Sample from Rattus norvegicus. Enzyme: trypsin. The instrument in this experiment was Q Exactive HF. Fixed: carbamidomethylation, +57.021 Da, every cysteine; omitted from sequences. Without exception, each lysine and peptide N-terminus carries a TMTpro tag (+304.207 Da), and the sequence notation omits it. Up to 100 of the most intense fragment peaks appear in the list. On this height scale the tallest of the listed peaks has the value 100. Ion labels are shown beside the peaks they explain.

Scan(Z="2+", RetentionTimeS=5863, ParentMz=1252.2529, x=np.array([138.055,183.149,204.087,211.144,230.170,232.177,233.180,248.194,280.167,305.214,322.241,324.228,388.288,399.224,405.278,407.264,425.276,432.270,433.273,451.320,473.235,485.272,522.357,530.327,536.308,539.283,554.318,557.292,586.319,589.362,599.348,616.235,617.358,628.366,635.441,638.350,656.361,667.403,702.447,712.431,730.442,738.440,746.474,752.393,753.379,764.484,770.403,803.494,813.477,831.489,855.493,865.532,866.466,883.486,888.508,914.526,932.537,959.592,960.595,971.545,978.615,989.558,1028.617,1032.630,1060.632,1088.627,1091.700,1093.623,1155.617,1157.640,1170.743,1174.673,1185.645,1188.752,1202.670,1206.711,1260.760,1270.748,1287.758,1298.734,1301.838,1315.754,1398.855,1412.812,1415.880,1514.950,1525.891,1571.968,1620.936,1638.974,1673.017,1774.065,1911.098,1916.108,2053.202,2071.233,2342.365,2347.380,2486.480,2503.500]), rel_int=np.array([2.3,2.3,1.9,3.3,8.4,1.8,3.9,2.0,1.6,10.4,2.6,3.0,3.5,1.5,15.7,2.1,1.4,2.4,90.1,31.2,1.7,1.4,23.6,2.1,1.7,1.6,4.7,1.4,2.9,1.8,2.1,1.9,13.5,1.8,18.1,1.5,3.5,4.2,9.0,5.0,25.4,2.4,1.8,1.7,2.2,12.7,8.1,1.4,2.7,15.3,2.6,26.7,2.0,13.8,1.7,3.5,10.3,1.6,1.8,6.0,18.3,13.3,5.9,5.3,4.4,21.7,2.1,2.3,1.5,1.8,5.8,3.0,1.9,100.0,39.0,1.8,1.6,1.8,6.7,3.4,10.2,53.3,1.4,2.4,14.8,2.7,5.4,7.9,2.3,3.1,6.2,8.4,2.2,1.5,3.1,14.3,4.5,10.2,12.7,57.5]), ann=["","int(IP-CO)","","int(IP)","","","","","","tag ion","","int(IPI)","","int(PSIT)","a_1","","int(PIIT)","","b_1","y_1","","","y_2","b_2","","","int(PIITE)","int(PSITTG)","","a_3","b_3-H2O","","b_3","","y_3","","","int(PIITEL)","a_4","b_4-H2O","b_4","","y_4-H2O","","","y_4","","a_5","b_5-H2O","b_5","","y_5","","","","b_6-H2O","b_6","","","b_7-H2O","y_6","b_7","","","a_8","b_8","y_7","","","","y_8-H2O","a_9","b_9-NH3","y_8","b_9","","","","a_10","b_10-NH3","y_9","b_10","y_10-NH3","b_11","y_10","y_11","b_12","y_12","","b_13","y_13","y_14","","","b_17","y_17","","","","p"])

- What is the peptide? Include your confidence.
  QPSITTGVNIPIITELAK, 99%